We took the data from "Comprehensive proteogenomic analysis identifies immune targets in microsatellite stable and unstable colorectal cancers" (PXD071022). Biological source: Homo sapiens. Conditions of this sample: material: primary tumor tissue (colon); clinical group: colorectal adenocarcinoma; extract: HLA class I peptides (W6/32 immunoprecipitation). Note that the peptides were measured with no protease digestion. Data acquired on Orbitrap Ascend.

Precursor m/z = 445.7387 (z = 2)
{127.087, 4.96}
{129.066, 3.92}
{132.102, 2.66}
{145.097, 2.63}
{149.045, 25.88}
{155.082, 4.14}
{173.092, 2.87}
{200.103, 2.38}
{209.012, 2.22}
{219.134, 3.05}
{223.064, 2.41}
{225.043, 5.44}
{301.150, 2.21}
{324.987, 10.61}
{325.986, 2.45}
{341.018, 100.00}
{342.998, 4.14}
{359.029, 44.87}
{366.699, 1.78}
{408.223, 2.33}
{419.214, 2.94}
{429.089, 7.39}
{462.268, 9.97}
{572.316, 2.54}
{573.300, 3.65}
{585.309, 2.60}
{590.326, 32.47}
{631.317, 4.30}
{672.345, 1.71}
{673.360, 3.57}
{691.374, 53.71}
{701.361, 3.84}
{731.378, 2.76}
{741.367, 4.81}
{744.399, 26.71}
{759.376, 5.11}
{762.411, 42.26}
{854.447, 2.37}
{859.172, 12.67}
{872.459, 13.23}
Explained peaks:
132.102: y1
219.134: y2
462.268: y4
590.326: y5
691.374: y6
762.411: y7
129.066: b2
200.103: b3
301.150: b4
585.309: b6
672.345: b7
759.376: b8
572.316: y5-H2O
573.300: y5-NH3
673.360: y6-H2O
744.399: y7-H2O
408.223: y8-H2O^2
741.367: b8-H2O
731.378: a8
145.097: internal AT-CO
155.082: internal AT-H2O
173.092: internal AT
Suggested sequence: GAATQRSSL
Probability: 0.99
Modified residues: none
Molecular formula: C35H63N13O14
Calculated mass: 889.4617 Da
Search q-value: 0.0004
Species: Homo sapiens
Neutral mass: 889.463 Da
Order taken from the database: G1-A2